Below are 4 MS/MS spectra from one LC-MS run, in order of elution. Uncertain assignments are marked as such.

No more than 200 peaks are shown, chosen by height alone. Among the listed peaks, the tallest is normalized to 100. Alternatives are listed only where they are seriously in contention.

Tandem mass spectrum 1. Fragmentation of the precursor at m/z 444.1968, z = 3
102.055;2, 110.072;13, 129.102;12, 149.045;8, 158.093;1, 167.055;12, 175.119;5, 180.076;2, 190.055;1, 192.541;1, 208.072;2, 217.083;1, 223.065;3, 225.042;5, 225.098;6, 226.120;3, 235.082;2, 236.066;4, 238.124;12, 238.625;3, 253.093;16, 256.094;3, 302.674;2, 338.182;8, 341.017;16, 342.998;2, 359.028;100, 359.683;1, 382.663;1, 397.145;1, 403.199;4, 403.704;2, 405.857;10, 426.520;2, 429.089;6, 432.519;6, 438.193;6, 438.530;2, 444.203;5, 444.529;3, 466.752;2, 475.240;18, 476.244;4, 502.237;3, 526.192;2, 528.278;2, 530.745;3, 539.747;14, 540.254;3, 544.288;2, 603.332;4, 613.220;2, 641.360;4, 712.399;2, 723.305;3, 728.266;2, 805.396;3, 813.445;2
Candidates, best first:
1. DHGSESDKHYR | 99%
Precursor error: -0.9 ppm
Order not fixed by the main ion series: G3-S4
Assigned peaks: 102.055 is Imm-E, 110.072 is Imm-H, 158.093 is y1-NH3, 175.119 is y1, 225.098 is a2, 235.082 is b2-H2O, 238.124 is y3++, 238.625 is y3++ 13C, 253.093 is b2, 338.182 is y2, 359.683 is y5++, 397.145 is b4, 403.199 is y6++, 403.704 is y6++ 13C, 405.857 is y10+++, 438.193 is parent-H2O+++, 438.530 is parent-H2O+++ 13C, 475.240 is y3, 476.244 is y3 13C, 502.237 is y8-H2O++, 526.192 is b5, 530.745 is y9-H2O++, 539.747 is y9++, 603.332 is y4, 613.220 is b6, 805.396 is y6

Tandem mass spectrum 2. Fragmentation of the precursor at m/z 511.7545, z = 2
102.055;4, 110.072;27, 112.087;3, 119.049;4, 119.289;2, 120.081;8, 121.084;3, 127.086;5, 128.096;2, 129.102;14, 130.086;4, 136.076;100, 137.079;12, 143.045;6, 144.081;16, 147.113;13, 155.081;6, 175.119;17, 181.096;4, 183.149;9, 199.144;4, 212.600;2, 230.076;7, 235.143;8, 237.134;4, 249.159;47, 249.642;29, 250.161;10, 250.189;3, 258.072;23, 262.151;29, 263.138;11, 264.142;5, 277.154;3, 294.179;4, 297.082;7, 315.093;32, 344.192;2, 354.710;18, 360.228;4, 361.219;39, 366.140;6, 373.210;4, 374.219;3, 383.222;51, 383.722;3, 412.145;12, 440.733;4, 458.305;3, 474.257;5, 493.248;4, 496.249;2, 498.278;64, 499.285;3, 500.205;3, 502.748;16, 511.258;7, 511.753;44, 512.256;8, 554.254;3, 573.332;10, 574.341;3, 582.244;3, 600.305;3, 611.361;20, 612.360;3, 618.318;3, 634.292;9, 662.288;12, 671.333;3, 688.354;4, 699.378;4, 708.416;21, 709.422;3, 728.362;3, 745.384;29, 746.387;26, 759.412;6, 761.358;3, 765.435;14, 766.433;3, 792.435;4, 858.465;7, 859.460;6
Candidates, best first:
1. [Formyl]-GGDGPLHVSR | 90%
Precursor error: +0.3 ppm
Taxon: Mus musculus
Order not fixed by the main ion series: G1-G2
Assigned peaks: 110.072 is Imm-H, 112.087 is Imm-R-NH3, 127.086 is int GP-CO, 143.045 is b2, 155.081 is int GP, 175.119 is y1, 230.076 is a3, 237.134 is int HV, 258.072 is b3, 262.151 is y2, 297.082 is b4-H2O, 315.093 is b4, 344.192 is y3-NH3, 354.710 is y6++, 361.219 is y3, 374.219 is y7-H2O++, 383.222 is y7++, 383.722 is y7++ 13C, 412.145 is b5, 440.733 is y8++, 498.278 is y4, 499.285 is y4 13C, 502.748 is parent-H2O++, 511.753 is parent++, 512.256 is parent++ 13C, 611.361 is y5, 612.360 is y5 13C, 634.292 is a7, 662.288 is b7, 708.416 is y6, 709.422 is y6 13C, 761.358 is b8, 765.435 is y7, 766.433 is y7 13C

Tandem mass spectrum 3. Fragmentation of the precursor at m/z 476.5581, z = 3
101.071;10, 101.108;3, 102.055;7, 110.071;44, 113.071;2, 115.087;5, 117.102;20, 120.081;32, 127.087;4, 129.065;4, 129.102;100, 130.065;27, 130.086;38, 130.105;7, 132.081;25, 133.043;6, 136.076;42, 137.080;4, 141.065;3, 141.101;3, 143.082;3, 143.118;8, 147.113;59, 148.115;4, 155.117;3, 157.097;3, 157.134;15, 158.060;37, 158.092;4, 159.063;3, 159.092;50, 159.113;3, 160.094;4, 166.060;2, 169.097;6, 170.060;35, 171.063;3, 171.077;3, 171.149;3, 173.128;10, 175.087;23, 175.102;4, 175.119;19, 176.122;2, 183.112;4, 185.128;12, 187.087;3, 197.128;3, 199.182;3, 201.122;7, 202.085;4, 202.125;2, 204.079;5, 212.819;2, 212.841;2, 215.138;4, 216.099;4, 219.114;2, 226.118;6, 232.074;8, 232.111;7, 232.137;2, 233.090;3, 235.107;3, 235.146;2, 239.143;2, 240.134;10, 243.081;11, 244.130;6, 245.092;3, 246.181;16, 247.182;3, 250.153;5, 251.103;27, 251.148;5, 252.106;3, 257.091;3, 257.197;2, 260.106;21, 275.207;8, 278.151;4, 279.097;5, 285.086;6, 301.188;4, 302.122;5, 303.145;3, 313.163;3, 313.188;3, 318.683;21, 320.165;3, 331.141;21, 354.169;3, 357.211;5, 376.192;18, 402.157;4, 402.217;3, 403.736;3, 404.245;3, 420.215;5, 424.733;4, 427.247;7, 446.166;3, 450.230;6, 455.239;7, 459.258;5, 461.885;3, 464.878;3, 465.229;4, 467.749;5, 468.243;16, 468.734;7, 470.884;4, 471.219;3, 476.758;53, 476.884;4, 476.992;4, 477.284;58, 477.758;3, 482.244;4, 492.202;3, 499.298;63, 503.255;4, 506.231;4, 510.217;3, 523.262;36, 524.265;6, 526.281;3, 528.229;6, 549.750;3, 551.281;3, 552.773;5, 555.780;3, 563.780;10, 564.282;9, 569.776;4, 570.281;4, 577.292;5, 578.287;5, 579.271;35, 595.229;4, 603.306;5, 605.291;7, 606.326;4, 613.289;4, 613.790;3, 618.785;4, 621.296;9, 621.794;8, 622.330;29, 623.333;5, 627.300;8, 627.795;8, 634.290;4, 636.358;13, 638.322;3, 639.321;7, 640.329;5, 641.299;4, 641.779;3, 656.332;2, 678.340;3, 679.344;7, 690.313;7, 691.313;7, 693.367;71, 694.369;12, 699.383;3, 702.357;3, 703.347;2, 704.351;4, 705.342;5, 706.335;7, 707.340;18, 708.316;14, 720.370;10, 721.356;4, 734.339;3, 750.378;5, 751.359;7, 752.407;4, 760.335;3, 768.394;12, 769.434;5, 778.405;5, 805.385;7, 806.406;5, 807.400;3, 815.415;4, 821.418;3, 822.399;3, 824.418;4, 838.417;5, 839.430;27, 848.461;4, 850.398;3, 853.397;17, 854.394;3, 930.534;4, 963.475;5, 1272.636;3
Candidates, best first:
1. WDYDKNEW[Oxidation]KK | 70%
Assigned peaks: 101.108 is Imm-K, 102.055 is Imm-E, 129.102 is y1-H2O, 130.086 is y1-NH3, 130.105 is y1-H2O 13C, 136.076 is Imm-Y, 137.080 is Imm-Y 13C, 147.113 is y1, 148.115 is y1 13C, 159.092 is Imm-W, 160.094 is Imm-W 13C, 239.143 is y3++, 257.197 is y2-H2O, 275.207 is y2, 424.733 is y6++, 470.884 is parent-NH3+++, 471.219 is parent-NH3+++ 13C, 482.244 is y7++, 563.780 is y8++, 564.282 is y8++ 13C, 606.326 is y4, 621.296 is y9++, 621.794 is y9++ 13C, 702.357 is y5-H2O, 703.347 is y5-NH3, 720.370 is y5, 848.461 is y6, 963.475 is y7

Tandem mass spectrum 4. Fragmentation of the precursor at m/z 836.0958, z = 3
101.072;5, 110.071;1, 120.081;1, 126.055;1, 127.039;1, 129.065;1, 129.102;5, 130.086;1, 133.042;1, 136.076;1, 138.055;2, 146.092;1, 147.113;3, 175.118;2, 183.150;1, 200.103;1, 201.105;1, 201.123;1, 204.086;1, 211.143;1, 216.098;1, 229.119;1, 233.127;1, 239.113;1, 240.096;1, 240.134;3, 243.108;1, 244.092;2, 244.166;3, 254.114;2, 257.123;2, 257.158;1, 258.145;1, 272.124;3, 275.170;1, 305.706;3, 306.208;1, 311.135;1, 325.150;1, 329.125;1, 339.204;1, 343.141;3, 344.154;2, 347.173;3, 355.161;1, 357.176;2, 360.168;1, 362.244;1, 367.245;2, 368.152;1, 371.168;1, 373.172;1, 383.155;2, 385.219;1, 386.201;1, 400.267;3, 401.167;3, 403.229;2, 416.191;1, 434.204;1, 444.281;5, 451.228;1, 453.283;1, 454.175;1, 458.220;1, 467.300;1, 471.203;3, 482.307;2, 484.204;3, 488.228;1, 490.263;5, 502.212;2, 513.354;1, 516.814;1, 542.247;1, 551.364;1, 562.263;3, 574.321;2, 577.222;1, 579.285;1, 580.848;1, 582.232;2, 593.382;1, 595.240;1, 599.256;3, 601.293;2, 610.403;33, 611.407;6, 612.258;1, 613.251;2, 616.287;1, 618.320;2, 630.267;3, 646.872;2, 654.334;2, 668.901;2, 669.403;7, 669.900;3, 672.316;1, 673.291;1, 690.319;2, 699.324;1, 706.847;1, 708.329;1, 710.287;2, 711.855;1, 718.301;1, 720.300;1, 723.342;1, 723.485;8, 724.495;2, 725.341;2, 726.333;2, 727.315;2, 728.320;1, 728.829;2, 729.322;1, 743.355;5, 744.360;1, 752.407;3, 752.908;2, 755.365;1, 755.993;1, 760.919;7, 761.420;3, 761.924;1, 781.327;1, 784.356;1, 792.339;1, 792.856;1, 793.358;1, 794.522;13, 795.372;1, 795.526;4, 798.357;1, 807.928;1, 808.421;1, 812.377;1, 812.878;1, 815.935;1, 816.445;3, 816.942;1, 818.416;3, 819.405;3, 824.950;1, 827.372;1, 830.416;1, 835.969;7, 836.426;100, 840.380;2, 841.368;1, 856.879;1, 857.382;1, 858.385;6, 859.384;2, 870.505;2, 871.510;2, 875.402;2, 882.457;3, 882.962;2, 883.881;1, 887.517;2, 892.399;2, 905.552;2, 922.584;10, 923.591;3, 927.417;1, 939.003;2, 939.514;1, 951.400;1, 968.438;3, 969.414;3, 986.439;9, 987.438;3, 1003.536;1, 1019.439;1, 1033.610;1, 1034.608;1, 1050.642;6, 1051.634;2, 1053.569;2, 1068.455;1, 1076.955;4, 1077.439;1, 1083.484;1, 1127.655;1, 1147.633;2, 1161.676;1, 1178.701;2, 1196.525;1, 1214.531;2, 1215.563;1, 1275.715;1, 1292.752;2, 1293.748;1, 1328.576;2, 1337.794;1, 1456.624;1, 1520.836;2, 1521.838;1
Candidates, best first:
1. [Formyl]-KDETQLDQPMNQQQALPIRPK | 85%
Precursor error: +0.4 ppm
Taxon: Mus musculus
Order not fixed by the main ion series: K1-D2
Assigned peaks: 101.072 is Imm-Q, 129.102 is a1, 130.086 is y1-NH3, 147.113 is y1, 183.150 is int LP-CO, 200.103 is int QA, 201.123 is int LD-CO, 211.143 is int LP, 216.098 is int DQ-CO, 229.119 is int LD, 243.108 is int NQ, 244.092 is int DQ, 244.166 is y2, 254.114 is b2-H2O, 257.123 is int QQ, 272.124 is b2, 305.706 is y5++, 306.208 is y5++ 13C, 343.141 is int PMN, 357.176 is int QLD, 362.244 is y6++, 367.245 is int PIR, 371.168 is int NQQ, 373.172 is a3, 383.155 is b3-H2O, 400.267 is y3, 401.167 is b3, 453.283 is y8-NH3++, 471.203 is int QPMN, 484.204 is b4-H2O, 502.212 is b4, 513.354 is y4, 542.247 is b9++, 593.382 is y5-NH3, 599.256 is b10-NH3++, 610.403 is y5, 611.407 is y5 13C, 612.258 is b5-H2O, 613.251 is b5-NH3, 630.267 is b5, 646.872 is y11++, 720.300 is b12-NH3++, 723.485 is y6, 725.341 is b6-H2O, 726.333 is b6-NH3, 727.315 is int PMNQQQ, 728.320 is int PMNQQQ 13C, 728.829 is b12++, 743.355 is b6, 744.360 is b6 13C, 752.407 is y13-NH3++, 752.908 is y13-NH3++ 13C, 760.919 is y13++, 761.420 is y13++ 13C, 761.924 is y13++ 13C2, 792.856 is b13++, 793.358 is b13++ 13C, 794.522 is y7, 795.526 is y7 13C, 816.445 is y14-NH3++, 816.942 is y14-NH3++ 13C, 824.950 is y14++, 830.416 is parent-NH3+++, 840.380 is b7-H2O, 856.879 is b14++, 857.382 is b14++ 13C, 858.385 is b7, 859.384 is b7 13C, 882.457 is y15++, 882.962 is y15++ 13C, 883.881 is b15-NH3++, 892.399 is b15++, 905.552 is y8-NH3, 922.584 is y8, 923.591 is y8 13C, 939.003 is y16++, 968.438 is b8-H2O, 969.414 is b8-NH3, 986.439 is b8, 987.438 is b8 13C, 1033.610 is y9-NH3, 1034.608 is y9-NH3 13C, 1050.642 is y9, 1053.569 is y18++, 1083.484 is b9, 1161.676 is y10-NH3, 1178.701 is y10, 1196.525 is b10-H2O, 1214.531 is b10, 1275.715 is y11-NH3, 1292.752 is y11, 1293.748 is y11 13C, 1328.576 is b11, 1456.624 is b12, 1520.836 is y13, 1521.838 is y13 13C

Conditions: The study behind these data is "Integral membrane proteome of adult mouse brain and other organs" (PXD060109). The sample originates from Mus musculus. Membrane preparations extracted with 100 mM Na2CO3 pH 11, pellets solubilized in ComplexioLyte91, short SDS-PAGE, in-gel tryptic digestion; nanoLC C18 reversed-phase, LTQ Orbitrap XL (also Q Exactive HF-X), label-free quantification. Sample conditions: genotype: wild type; material: kidney; extract: integral membrane fraction (carbonate-extracted); time: adult. Protease for the digest: trypsin.